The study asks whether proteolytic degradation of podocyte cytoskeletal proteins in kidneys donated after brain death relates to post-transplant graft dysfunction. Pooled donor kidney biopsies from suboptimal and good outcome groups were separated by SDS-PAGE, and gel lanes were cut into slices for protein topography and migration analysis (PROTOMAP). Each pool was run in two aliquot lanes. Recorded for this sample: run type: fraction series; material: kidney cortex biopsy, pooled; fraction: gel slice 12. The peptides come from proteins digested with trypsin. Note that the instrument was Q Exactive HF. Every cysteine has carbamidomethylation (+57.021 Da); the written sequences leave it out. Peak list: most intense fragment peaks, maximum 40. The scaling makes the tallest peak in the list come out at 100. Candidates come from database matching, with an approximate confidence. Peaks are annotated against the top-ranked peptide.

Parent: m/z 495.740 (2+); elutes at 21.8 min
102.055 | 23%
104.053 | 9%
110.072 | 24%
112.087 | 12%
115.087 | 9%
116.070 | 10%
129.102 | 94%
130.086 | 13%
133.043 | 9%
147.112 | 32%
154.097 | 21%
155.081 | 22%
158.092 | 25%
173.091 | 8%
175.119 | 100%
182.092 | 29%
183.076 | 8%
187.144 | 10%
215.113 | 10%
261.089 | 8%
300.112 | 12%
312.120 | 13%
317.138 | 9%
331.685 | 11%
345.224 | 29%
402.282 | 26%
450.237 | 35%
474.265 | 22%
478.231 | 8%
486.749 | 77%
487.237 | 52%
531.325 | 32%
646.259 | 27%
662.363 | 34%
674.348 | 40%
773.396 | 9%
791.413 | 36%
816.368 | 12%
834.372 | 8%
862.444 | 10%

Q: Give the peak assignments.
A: 175.119 [y1 +R], 345.224 [y3 +LG], 474.265 [y4 +E], 674.348 [y6 +AE], 317.138 [b2 +CR], 646.259 [b5 +AEE], 816.368 [b7 +LG], 158.092 [y1-NH3], 215.113 [y2-NH3], 300.112 [b2-NH3], 133.043 [a1], 102.055 [imm(E)], 112.087 [imm(R-NH3)]

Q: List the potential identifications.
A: CRAEELGR
Confidence in the match: fairly confident

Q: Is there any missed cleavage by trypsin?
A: Missed sites: 1, after R2.